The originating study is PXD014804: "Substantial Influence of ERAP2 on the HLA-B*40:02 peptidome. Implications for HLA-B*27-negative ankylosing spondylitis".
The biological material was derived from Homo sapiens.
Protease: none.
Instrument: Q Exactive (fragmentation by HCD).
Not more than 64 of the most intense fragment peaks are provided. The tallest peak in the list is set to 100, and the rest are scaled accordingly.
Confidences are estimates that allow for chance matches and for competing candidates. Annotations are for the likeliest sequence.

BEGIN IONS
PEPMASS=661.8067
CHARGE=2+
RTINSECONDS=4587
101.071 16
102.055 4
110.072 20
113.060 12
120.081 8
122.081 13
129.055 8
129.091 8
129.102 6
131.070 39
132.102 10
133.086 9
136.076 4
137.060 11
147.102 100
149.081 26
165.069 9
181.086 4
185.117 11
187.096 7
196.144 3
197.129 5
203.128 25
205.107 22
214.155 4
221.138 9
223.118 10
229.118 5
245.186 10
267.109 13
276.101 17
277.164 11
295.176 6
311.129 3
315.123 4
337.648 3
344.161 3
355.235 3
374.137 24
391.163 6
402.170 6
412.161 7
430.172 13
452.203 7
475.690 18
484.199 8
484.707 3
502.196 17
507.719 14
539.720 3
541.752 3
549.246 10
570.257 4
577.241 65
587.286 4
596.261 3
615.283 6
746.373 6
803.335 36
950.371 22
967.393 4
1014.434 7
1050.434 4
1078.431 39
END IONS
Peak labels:
  132.102 y1
  245.186 y2
  746.373 y6
  267.109 b2
  430.172 b3
  577.241 b4
  337.648 b5++
  803.335 b6
  402.170 b6++
  950.371 b7
  475.690 b7++
  1078.431 b8
  539.720 b8++
  596.261 b9++
  355.235 y3-H2O
  412.161 b3-H2O
  1014.434 b8-CH4SO
  549.246 a4
  1050.434 a8
  374.137 PEM[+15.9949] internal
  502.196 PEM[+15.9949]Q internal
  615.283 PEM[+15.9949]QI internal
  101.071 immonium Q
  102.055 immonium E
  110.072 immonium H
  120.081 immonium F
  136.076 immonium Y
Possible identities:
1) HEYFPEM[+15.9949]QIL, 0.99
PTMs: oxidation on M7
Chemical formula: C61H87N13O18S
Theoretical neutral mass: 1321.6013 Da
Mass error: -1.8 ppm
Explained intensity: 46%
Bond coverage: 8 of 9
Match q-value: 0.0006
Source protein: 3-hydroxy-3-methylglutaryl-coenzyme A reductase (HMGCR, P04035)
Neutral mass: 1321.599 Da
Order not shown by the fragments: H1-E2